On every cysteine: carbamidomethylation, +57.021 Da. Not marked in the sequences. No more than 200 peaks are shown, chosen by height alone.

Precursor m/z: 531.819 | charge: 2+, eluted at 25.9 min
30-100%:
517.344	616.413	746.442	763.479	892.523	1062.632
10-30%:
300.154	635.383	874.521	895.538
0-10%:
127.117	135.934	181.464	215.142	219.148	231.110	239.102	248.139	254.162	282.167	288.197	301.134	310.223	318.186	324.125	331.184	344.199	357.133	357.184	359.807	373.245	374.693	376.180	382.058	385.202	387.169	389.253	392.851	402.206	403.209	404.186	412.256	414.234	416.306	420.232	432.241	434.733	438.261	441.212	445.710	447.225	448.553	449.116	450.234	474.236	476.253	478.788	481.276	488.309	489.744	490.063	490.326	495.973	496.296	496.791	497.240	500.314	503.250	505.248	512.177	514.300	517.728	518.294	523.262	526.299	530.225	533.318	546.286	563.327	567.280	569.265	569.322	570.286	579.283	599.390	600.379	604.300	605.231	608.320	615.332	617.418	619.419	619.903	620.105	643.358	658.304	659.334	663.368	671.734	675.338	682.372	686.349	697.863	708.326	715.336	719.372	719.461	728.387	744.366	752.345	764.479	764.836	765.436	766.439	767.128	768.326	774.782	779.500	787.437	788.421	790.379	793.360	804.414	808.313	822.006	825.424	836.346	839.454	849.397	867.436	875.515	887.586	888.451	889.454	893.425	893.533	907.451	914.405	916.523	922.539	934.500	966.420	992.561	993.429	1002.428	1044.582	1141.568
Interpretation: AVEFVTIRK (99%)
Mods: none
Bond coverage: 6 of 8
What each peak is:
b3	300.15
y6-H2O++	373.25
b4	447.23
y8++	496.30
y4-NH3	500.31
y4	517.34
a5	518.29
b5	546.29
y5-NH3	599.39
y5	616.41
y5 13C	617.42
y6	763.48
y6 13C	764.48
y7-H2O	874.52
y7	892.52
y7 13C	893.53
b8	916.52
precursor	1062.63

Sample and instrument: The sample was obtained from Flavobacterium johnsoniae. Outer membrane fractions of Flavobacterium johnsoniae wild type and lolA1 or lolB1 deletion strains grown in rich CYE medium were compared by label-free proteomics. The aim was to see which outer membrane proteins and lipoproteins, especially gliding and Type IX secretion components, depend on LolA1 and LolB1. Digestion was done with trypsin. MS/MS acquired on timsTOF Pro.